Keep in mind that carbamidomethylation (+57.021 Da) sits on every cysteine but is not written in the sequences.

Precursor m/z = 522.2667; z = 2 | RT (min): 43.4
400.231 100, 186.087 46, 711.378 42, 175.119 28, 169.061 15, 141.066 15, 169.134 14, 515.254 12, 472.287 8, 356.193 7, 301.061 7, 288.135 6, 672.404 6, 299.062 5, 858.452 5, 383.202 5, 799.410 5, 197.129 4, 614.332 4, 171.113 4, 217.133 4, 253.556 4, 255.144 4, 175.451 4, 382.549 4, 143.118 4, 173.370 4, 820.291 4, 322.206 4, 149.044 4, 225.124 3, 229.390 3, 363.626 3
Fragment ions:
| m/z | ion |
|---|---|
| 175.119 | y1 +R |
| 400.231 | y3 +PQ |
| 515.254 | y4 +D |
| 614.332 | y5 +V |
| 711.378 | y6 +P |
| 356.193 | y6^2+ |
| 858.452 | y7 +F |
| 186.087 | b2 +AN |
| 383.202 | y3-NH3 |
| 169.061 | b2-NH3 |
| 169.134 | int PV-CO |
| 197.129 | int PV |
Best candidate: ANFPVDPQR
Probability: 99%
Elemental formula: C46H70N14O14
Calculated monoisotopic mass: 1042.5196 Da
Precursor mass error: -0.7 ppm
Intensity explained: 73%
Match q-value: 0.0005
Protein match: S-formylglutathione hydrolase (ESD, P10768)
Position in protein: 134-142
Taxon: Homo sapiens
Cleavage: one end was not made by the enzyme
Residues the ladder does not order: A1-N2, P7-Q8

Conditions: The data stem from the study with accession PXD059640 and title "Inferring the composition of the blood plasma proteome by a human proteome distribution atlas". The material is from Homo sapiens. The protein sample was treated with trypsin for digestion. Acquisition: HCD on Q Exactive.